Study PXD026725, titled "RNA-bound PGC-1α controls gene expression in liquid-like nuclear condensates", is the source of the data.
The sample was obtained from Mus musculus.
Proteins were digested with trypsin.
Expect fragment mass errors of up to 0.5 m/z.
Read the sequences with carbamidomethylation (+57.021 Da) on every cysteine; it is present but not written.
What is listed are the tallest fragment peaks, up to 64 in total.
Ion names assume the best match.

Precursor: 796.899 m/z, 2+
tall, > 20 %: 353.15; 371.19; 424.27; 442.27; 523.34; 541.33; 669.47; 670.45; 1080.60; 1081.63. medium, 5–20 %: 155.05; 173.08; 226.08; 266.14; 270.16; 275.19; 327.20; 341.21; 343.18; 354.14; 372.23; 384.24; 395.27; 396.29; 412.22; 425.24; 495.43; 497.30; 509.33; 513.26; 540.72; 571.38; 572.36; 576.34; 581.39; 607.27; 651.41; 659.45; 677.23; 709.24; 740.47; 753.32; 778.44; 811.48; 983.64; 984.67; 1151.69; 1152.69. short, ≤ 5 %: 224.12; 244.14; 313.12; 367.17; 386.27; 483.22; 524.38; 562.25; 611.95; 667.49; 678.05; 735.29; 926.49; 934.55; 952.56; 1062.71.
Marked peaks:
y2: 275.19
y5: 572.36
y6: 669.47
y7: 740.47
y8: 811.48
y9: 926.49
y10: 983.64
y11: 1080.60
y11++: 540.72
y12: 1151.69
y12++: 576.34
y13++: 611.95
b3: 270.16
b4: 371.19
b5: 442.27
b6: 513.26
b8: 667.49
y3-H2O: 386.27
y6-H2O: 651.41
b4-H2O: 353.15
b5-H2O: 424.27
a4: 343.18
b4 isotope: 372.23
y6 isotope: 670.45
y10 isotope: 984.67
y11 isotope: 1081.63
y12 isotope: 1152.69
First choice: (-17.03)-QSATAAPGDAAPPAEKK (0.99)
PTMs: cyclisation to pyroglutamate on the N-terminus; Calculated mass: 1591.7842 Da; Intensity explained: 69%; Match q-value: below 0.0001; Protein: Serine/threonine-protein phosphatase 1 regulatory subunit 10 (Ppp1r10, Q80W00); Protein positions: 246-262; Species: Mus musculus; Neutral mass: 1591.783 Da; Residues the ladder does not order: Q1-A3, P13-E15